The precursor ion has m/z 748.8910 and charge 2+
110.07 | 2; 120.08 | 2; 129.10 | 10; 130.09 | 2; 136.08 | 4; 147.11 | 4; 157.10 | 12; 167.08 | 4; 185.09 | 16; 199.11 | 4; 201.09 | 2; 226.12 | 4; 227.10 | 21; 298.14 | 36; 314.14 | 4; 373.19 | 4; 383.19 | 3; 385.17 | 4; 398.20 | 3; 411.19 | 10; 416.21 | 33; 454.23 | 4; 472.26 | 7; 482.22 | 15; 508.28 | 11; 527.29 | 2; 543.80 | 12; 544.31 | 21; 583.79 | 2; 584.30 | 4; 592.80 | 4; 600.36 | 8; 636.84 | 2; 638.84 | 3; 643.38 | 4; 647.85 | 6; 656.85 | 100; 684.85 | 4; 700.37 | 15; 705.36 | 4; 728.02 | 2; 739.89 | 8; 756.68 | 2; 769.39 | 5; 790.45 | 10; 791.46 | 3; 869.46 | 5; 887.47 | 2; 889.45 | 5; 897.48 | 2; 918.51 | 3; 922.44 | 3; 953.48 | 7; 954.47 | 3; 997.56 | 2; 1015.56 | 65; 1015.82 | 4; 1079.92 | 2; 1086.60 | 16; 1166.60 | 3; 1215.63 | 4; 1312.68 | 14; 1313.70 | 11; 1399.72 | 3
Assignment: PESPASFLNFLFK [highly likely]
Elemental formula: C73H105N15O19 | Precursor error: -2.4 ppm | Explained intensity: 36% | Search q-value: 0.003 | Cleavage: one end was not made by the enzyme
Peak assignments:
  120.08 immonium F
  129.10 y_1-18
  130.09 y_1-17
  147.11 y_1
  199.11 a_2
  227.10 b_2
  314.14 b_3
  383.19 a_4
  385.17 internal ESPA
  411.19 b_4
  454.23 a_5
  482.22 b_5
  508.28 y_8(2+)
  543.80 y_9(2+)
  700.37 y_12(2+)
  739.89 precursor-18(2+)
  997.56 y_8-18
  1015.56 y_8
  1086.60 y_9
  1399.72 y_12

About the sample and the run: Organism(s): Homo sapiens. Recorded for this sample: material: cell lysate affinity pull-down. The enzyme used for digestion was trypsin. Instrument: Q Exactive Plus; fragmentation: HCD.